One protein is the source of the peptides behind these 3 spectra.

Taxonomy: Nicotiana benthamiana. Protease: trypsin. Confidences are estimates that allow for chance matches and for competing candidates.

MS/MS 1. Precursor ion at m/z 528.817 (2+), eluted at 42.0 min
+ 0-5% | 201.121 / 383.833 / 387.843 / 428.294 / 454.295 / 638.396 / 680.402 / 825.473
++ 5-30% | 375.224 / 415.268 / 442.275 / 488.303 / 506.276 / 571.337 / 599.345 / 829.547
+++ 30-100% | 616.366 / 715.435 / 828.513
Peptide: DLIVQLLDK
Assignment confidence: secure
Peak labels: 201.12 a2+ | 375.22 y3+ | 488.30 y4+ | 599.35 y5-NH3+ | 616.37 y5+ | 715.44 y6+ | 828.51 y7+

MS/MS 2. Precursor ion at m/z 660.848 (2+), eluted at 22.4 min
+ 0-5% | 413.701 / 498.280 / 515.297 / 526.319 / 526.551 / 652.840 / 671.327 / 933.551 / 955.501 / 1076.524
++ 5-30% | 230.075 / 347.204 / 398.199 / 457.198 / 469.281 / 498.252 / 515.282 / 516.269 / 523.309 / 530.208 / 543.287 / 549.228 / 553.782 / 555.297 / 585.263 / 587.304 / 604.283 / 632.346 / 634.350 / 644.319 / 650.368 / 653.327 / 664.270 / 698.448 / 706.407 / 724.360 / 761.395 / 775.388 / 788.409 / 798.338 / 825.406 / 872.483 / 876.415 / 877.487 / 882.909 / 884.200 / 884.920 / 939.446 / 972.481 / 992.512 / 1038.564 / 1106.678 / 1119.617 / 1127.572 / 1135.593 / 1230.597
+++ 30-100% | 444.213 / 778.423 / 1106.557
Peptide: TINDVQQFVTR
Assignment confidence: secure
Peak labels: 230.08 int ND | 444.21 b4+ | 515.28 a5+ | 543.29 b5+ | 553.78 y9++ | 632.35 y5-H2O+ | 650.37 y5+ | 653.33 b6-H2O+ | 671.33 b6+ | 761.40 y6-NH3+ | 778.42 y6+ | 877.49 y7+ | 992.51 y8+ | 1106.56 y9+

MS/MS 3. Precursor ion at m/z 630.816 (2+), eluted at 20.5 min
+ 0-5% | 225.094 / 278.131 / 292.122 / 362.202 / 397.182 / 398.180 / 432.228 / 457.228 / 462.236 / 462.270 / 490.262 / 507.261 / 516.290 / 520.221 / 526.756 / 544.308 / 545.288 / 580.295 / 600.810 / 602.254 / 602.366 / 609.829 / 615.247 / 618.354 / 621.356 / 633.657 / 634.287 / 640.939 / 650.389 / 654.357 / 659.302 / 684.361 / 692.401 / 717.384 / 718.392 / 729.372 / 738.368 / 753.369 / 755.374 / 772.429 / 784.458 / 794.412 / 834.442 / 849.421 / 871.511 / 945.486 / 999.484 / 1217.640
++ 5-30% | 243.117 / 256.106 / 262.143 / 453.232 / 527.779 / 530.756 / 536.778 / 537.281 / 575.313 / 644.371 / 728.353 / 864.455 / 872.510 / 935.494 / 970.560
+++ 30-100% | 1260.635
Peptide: TSHAFNILDSR
Assignment confidence: secure
Peak labels: 397.18 b4+ | 490.26 y4+ | 527.78 y9-H2O++ | 536.78 y9++ | 580.30 y10++ | 717.38 y6+ | 753.37 b7-H2O+ | 864.46 y7+ | 935.49 y8+ | 999.48 b9+ | 1260.64 prec+

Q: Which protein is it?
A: Glycine--tRNA ligase, chloroplastic/mitochondrial 2 isoform X1 (LOC107830076, A0AC58TCG2, Nicotiana tabacum).

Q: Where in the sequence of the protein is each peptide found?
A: TSHAFNILDSR (308-318), DLIVQLLDK (408-416), TINDVQQFVTR (898-908).

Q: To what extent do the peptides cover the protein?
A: covered=31; length=1066 residues; coverage=3%